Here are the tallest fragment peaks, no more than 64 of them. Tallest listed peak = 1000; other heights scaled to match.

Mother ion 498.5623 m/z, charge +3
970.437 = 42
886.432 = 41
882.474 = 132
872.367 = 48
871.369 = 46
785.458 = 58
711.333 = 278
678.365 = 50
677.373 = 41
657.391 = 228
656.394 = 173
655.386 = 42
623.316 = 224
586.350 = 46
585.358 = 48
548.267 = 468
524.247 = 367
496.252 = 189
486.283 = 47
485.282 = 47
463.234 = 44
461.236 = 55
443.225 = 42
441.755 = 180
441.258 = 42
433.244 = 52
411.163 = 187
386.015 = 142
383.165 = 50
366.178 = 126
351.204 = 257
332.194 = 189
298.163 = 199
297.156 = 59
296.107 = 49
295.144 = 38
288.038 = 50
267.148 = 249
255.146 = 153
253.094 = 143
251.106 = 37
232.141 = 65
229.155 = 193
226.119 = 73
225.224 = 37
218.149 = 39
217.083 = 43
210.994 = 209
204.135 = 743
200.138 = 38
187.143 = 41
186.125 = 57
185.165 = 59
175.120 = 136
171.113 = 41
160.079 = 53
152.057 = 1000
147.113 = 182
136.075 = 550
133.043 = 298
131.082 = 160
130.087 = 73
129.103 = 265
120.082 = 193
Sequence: SADHLVC(cam)YSENAK
Probability correct: 0.99
Alternatives: none close
Molecular formula: C62H96N18O23S | Theoretical neutral mass: 1492.6616 Da | Error: +2.3 ppm | Matched intensity: 41% | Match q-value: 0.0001 | Taxon: Brucella abortus | Measured neutral mass: 1492.665 Da | Order not fixed by the main ion series: S1-H4
Peaks accounted for:
970.437 = 42 = y(8)
886.432 = 41 = ?
882.474 = 132 = ?
872.367 = 48 = y(7) M+1
871.369 = 46 = y(7)
785.458 = 58 = ?
711.333 = 278 = y(6)
678.365 = 50 = ?
677.373 = 41 = ?
657.391 = 228 = ?
656.394 = 173 = ?
655.386 = 42 = ?
623.316 = 224 = b(6)
586.350 = 46 = ?
585.358 = 48 = ?
548.267 = 468 = y(5)
524.247 = 367 = b(5)
496.252 = 189 = a(5)
486.283 = 47 = ?
485.282 = 47 = ?
463.234 = 44 = ?
461.236 = 55 = y(4)
443.225 = 42 = y(4)-H2O
441.755 = 180 = ?
441.258 = 42 = ?
433.244 = 52 = ?
411.163 = 187 = b(4)
386.015 = 142 = ?
383.165 = 50 = a(4)
366.178 = 126 = DHL internal
351.204 = 257 = ?
332.194 = 189 = y(3)
298.163 = 199 = ?
297.156 = 59 = ?
296.107 = 49 = ?
295.144 = 38 = ?
288.038 = 50 = ?
267.148 = 249 = ?
255.146 = 153 = ?
253.094 = 143 = ?
251.106 = 37 = ?
232.141 = 65 = ?
229.155 = 193 = ?
226.119 = 73 = ?
225.224 = 37 = ?
218.149 = 39 = y(2)
217.083 = 43 = ?
210.994 = 209 = ?
204.135 = 743 = ?
200.138 = 38 = y(2)-H2O
187.143 = 41 = ?
186.125 = 57 = ?
185.165 = 59 = ?
175.120 = 136 = ?
171.113 = 41 = ?
160.079 = 53 = ?
152.057 = 1000 = ?
147.113 = 182 = y(1)
136.075 = 550 = imm. Y
133.043 = 298 = imm. C(cam)
131.082 = 160 = a(2)
130.087 = 73 = y(1)-NH3
129.103 = 265 = y(1)-H2O
120.082 = 193 = ?

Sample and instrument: Sample species: Brucella abortus. Recorded for this sample: strain: 104-M; material: cells. The digest was prepared with trypsin. Measurements were performed with Q Exactive as the instrument.